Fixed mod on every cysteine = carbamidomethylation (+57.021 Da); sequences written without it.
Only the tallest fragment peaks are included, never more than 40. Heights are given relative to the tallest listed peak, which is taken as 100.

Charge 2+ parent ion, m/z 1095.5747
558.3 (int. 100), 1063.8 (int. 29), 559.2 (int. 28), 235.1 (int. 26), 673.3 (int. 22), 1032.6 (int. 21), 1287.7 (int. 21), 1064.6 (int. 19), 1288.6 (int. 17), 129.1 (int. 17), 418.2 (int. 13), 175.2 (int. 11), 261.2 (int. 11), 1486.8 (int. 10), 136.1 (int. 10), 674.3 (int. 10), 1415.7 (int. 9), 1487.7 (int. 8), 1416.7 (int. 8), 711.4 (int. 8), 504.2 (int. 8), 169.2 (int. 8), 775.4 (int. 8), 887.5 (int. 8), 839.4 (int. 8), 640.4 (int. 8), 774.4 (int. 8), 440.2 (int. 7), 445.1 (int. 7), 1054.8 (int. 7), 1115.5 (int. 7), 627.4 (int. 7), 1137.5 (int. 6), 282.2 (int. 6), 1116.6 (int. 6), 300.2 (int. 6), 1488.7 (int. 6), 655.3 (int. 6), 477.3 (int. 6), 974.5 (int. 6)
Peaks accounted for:
175.2 → y1 +R
558.3 → y6
673.3 → y7 +N(deam)
774.4 → y8 +T
887.5 → y9 +L
1115.5 → y11 +EV
1287.7 → y13 +GD
1415.7 → y14 +K
1486.8 → y15 +A
504.2 → b4
775.4 → b7 +SIA
655.3 → y7-H2O
559.2 → y6 M+1
674.3 → y7 M+1
1116.6 → y11 M+1
1288.6 → y13 M+1
1487.7 → y15 M+1
Leading candidate: KLM(ox)DSIAKGDEVLTN(deam)GGLVGR
Estimated confidence: highly likely, 90%
Molecular formula: C92H160N26O33S; Mass error: -0.6 ppm; Explained intensity: 53%; Bond coverage: 10 of 20; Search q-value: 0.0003; Protein match: Sec translocon accessory complex subunit YajC (yajC, P0ADZ9); Taxon: Escherichia coli; Order not fixed by the main ion series: K1-D4, S5-I6, G9-D10, E11-V12, G16-G20

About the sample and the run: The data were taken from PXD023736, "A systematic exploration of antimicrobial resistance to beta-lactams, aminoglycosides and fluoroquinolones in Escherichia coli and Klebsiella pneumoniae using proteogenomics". The origin of the sample is Escherichia coli. The sample: material: cell pellet; medium: Mueller-Hinton II broth; time: overnight culture. The proteins had been digested by trypsin. Fragment spectra were generated by HCD and measured on Orbitrap Fusion Lumos. Fragment tolerance: 0.5 m/z.